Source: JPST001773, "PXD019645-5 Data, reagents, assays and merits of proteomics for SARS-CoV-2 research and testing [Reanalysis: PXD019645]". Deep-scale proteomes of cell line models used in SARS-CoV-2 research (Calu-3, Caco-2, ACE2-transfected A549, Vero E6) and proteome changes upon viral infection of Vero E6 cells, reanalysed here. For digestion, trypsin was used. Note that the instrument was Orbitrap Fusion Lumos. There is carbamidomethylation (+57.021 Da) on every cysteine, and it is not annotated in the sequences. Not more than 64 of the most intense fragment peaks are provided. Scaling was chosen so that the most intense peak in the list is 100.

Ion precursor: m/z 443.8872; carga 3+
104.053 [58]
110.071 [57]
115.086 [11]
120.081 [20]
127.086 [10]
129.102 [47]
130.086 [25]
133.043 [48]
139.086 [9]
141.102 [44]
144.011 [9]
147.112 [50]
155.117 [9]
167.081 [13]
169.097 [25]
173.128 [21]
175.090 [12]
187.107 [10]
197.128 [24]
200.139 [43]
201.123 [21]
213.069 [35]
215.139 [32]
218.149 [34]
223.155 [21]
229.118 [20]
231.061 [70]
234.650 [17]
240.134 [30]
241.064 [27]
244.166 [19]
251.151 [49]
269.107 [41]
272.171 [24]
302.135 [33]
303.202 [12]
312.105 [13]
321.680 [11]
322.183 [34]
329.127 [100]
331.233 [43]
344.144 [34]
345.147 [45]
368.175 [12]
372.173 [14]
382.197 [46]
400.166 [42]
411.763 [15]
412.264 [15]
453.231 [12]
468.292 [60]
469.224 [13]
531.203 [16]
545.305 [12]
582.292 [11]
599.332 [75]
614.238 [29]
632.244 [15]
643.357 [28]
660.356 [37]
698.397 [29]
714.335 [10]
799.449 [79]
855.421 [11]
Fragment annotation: 329.127 = b(3), 799.449 = y(7), 599.332 = y(5), 468.292 = y(4), 104.053 = immonium M, 110.071 = immonium H, 147.112 = y(1), 251.151 = int(HL), 133.043 = a(1), 129.102 = y(1)-H2O, 141.102 = int(PA-CO), 200.139 = y(2)-H2O, 331.233 = y(3), 400.166 = b(4), 269.107 = int(MH), 218.149 = y(2), 240.134 = int(PAA), 698.397 = y(6), 614.238 = b(6)-H2O, 169.097 = int(PA), 130.086 = y(1)-NH3, 201.123 = y(2)-NH3, 223.155 = int(HL-CO), 234.650 = y(4)++, 531.203 = b(5), 632.244 = b(6), 469.224 = int(TVMH), 368.175 = int(VMH)
Suggested sequence: CPAAMTVMHLAK (0.99)
Mods: only the fixed ones; Molecular formula: C56H96N16O15S3; Monoisotopic mass: 1328.6403 Da; Bond coverage: 9 of 11; Measured neutral mass: 1328.640 Da